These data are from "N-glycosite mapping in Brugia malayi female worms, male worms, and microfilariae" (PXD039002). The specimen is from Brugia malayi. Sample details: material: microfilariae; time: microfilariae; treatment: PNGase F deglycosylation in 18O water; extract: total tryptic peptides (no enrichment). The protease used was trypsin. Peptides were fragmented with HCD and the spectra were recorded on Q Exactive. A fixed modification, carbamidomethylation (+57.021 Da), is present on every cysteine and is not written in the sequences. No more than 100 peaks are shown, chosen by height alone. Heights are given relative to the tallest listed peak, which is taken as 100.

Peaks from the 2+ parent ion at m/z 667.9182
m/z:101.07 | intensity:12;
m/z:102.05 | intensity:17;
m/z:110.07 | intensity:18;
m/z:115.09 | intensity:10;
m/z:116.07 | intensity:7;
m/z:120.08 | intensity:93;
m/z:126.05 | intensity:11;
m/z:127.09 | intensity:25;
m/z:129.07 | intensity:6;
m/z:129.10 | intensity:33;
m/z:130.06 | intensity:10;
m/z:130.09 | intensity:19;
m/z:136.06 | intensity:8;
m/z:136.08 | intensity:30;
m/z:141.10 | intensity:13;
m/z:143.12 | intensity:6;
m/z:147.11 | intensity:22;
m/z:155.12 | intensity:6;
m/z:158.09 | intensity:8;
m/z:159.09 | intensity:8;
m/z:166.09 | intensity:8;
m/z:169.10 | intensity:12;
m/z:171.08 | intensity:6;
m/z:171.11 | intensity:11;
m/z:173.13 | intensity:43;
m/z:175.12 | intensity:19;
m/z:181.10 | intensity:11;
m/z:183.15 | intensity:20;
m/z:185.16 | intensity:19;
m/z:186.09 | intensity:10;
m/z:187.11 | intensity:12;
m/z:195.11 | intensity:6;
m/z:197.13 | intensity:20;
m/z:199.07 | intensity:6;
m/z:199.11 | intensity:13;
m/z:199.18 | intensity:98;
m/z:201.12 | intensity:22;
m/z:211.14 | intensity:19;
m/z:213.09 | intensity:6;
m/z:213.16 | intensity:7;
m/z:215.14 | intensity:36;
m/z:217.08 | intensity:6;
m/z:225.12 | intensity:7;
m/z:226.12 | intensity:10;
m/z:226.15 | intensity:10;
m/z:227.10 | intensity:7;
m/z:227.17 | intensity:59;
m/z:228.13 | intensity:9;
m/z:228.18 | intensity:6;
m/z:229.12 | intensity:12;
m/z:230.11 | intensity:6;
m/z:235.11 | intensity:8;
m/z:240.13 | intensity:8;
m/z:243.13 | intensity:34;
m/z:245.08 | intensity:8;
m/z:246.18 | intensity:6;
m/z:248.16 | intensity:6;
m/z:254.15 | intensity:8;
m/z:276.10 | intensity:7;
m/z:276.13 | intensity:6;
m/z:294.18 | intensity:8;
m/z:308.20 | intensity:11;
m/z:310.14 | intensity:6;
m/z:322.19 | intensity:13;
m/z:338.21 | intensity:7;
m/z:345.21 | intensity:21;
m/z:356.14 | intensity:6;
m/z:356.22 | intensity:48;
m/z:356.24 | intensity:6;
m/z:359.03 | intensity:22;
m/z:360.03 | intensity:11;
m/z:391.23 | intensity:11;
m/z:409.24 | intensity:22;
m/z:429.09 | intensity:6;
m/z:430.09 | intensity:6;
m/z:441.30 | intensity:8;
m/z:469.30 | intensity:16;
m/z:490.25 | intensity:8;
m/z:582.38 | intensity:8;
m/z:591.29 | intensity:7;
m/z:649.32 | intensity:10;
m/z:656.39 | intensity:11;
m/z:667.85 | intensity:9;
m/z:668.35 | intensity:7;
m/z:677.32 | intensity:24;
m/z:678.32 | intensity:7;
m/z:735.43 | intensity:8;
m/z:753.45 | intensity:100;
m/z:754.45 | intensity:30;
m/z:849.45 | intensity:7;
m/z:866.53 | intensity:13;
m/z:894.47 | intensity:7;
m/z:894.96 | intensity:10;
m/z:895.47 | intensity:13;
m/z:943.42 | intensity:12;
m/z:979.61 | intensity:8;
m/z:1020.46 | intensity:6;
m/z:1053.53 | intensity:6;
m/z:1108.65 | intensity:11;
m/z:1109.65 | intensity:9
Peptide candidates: {"LIEILPPLTPTK": "very high, 99%"}
Theoretical neutral mass: 1333.8221 Da
Precursor mass error: -0.2 ppm
Share of listed intensity explained: 38%
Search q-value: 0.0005
Order not shown by the fragments: P7-T9
Peak assignments: {"753.45": "y7", "199.18": "a2", "227.17": "b2", "356.22": "b3", "129.10": "y1-H2O", "754.45": "y7 isotope", "147.11": "y1", "409.24": "internal-PPLT", "345.21": "y3", "130.09": "y1-NH3", "102.05": "imm E", "469.30": "b4", "866.53": "y8", "656.39": "y6", "1108.65": "y10", "308.20": "internal-LPP", "1109.65": "y10 isotope", "441.30": "a4", "582.38": "b5", "979.61": "y9", "735.43": "y7-H2O", "338.21": "b3-H2O", "228.18": "b2 isotope", "248.16": "y2"}